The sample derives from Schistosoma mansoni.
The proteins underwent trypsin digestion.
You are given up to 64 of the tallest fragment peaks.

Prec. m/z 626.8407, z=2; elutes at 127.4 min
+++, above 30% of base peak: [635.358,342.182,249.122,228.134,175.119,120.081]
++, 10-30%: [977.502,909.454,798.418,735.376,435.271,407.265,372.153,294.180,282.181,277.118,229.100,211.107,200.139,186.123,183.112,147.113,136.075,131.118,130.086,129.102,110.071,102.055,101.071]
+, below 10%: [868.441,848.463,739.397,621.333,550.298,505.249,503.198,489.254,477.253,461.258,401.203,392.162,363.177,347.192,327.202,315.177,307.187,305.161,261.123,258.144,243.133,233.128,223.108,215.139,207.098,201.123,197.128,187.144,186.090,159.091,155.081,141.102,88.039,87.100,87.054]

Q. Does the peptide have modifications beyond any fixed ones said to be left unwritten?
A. No.

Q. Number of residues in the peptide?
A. The peptide is 10 residues long.

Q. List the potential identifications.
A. LNVQYPMLFK
Est. probability: 0.99

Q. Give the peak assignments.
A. 87.054 (immonium N); 101.071 (immonium Q); 120.081 (immonium F); 129.102 (y1-18); 130.086 (y1-17); 136.075 (immonium Y); 147.113 (y1); 200.139 (a2); 211.107 (b2-17); 228.134 (b2); 229.100 (int(PM)); 233.128 (int(YP-28)); 261.123 (int(YP)); 294.180 (y2); 327.202 (b3); 342.182 (int(PML)); 392.162 (int(YPM)); 407.265 (y3); 489.254 (int(PMLF)); 505.249 (int(YPML)); 635.358 (y5); 798.418 (y6); 909.454 (y7-17)
Probable co-eluting peptide: FEELNADLFR, 2+, precursor 627.31. Ions: 175.119 (y1); 277.118 (b2); 435.271 (y3); 550.298 (y4); 621.333 (y5); 735.376 (y6); 848.463 (y7); 977.502 (y8)